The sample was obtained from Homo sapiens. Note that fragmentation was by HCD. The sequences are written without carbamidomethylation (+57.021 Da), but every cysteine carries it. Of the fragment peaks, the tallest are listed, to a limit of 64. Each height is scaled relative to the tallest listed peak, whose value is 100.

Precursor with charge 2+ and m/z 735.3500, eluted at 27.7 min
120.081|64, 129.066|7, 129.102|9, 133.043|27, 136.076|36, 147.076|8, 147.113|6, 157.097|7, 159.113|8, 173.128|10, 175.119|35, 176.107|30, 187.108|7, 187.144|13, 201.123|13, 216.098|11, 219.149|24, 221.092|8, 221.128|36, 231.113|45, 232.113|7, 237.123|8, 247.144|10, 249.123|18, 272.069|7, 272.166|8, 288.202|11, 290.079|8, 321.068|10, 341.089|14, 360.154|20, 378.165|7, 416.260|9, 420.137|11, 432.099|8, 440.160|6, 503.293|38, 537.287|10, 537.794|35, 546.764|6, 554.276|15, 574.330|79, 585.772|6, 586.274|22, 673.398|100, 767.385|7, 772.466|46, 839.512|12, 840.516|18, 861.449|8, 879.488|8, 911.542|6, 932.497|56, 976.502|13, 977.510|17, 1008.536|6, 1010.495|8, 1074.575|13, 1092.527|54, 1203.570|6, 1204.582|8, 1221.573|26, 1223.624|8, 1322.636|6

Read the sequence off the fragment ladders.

From precursor m/z 735.3500 and charge 2+, the neutral mass comes to 1468.685 Da.

Reading the y ions from the C-terminus, with water plus a proton (19.018) as the start:
y1 175.119: +156.101 = R
y2 288.202: +113.083 = L/I
y3 416.260: +128.058 = Q
y4 503.293: +87.033 = S
y5 574.330: +71.037 = A
y6 673.398: +99.068 = V
y7 772.466: +99.068 = V
y8 932.497: +160.031 = C(+57.02)
y9 1092.527: +160.030 = C(+57.02)
y10 1221.573: +129.046 = E
From the end of the y ladder to the whole peptide (MH+): 248.12 = a gap that may be F + T (this step gives no order)

Reading the b ions from the N-terminus, with a proton (1.007) as the start:
b2 249.123: +248.116 = a gap that may be F + T (this step gives no order)
b3 378.165: +129.042 = E

These steps get as far as [248.116]ECCVVASQLR, leaving the gaps open. Mass does not tell L from I, so L stands for either.

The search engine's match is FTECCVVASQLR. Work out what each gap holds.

FT accounts for the 248.116 gap (calc. 248.116).
Its calculated mass is 1468.680 Da, and the precursor gives 1468.685.

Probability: 0.99
Peaks accounted for:
* 673.398 = y6
* 574.330 = y5
* 120.081 = F immonium
* 932.497 = y8
* 1092.527 = y9
* 772.466 = y7
* 231.113 = b2-H2O
* 503.293 = y4
* 221.128 = a2
* 175.119 = y1
* 133.043 = C(cam) immonium
* 1221.573 = y10
* 360.154 = b3-H2O
* 249.123 = b2
* 420.137 = internal-CCV
* 288.202 = y2
* 216.098 = internal-SQ
* 321.068 = internal-CC
* 416.260 = y3
* 290.079 = internal-EC
* 1204.582 = y10-H2O 13C
* 272.069 = internal-EC-H2O
* 378.165 = b3
* 1203.570 = y10-H2O
* 546.764 = y9^2